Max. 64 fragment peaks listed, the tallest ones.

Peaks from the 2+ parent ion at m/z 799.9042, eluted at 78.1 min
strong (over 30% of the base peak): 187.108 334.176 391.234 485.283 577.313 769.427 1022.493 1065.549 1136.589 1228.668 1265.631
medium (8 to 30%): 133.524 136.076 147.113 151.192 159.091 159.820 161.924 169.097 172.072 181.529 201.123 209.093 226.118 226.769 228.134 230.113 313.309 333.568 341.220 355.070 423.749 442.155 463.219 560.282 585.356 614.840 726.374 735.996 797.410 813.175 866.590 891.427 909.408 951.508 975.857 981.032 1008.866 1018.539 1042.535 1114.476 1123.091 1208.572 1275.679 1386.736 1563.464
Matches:
1. FK[+58.0055]EANNFLWPFK (0.75)
Neutral mass: 1597.794 Da
Assignments: {"147.113": "y1", "391.234": "y3", "577.313": "y4", "951.508": "y7", "1065.549": "y8", "1136.589": "y9", "1265.631": "y10", "726.374": "y11(2+)", "334.176": "b2", "463.219": "b3", "909.408": "b7", "1022.493": "b8", "1208.572": "b9", "560.282": "y4-NH3", "159.091": "imm W"}

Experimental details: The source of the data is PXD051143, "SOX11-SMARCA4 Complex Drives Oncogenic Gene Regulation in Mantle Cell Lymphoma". Sample source (organism): Homo sapiens. Experimental condition: strain: JVM2; material: nuclear protein extract; genotype: BioID2 only (control); treatment: doxycycline 0.1 ug/mL and biotin 50 uM; time: 24 h; extract: streptavidin pull-down of biotinylated proteins. The protease here was trypsin. Peptides were fragmented with HCD and the spectra were recorded on Orbitrap Fusion Lumos.